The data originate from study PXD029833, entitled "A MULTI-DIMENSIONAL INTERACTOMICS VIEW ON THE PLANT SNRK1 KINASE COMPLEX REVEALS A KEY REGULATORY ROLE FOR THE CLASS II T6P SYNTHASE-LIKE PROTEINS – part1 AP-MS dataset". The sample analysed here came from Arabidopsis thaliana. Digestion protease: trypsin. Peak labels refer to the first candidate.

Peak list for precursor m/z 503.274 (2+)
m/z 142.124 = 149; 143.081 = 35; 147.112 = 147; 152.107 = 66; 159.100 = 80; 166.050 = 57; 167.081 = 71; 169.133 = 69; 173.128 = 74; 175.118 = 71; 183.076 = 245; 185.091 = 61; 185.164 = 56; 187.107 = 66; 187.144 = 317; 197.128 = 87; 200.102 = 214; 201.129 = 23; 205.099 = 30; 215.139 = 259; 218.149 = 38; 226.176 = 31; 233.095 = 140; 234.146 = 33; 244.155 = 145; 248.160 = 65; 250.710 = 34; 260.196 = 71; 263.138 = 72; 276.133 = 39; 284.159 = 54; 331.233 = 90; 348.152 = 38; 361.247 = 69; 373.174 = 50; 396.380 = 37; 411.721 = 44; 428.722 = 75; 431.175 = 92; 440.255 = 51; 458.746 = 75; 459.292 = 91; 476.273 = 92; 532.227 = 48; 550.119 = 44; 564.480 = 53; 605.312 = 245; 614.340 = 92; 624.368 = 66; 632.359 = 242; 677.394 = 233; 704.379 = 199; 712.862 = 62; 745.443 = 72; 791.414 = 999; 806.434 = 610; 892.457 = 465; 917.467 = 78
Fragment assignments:
y1 147.112
int SV 187.107
a2 187.144
b2-H2O 197.128
b2 215.139
y2 248.160
b3-H2O 284.159
y3 361.247
int SVED 431.175
y4 476.273
y5 605.312
y6 704.379
y7 791.414
y8 892.457
Top candidate: LTSVEDLTK (probable)
Modified residues: none
Elemental formula: C43H76N10O17
Monoisotopic mass: 1004.5390 Da
Explained intensity: 44%
Bond coverage: 8 of 8
Residues whose order the peaks leave open: none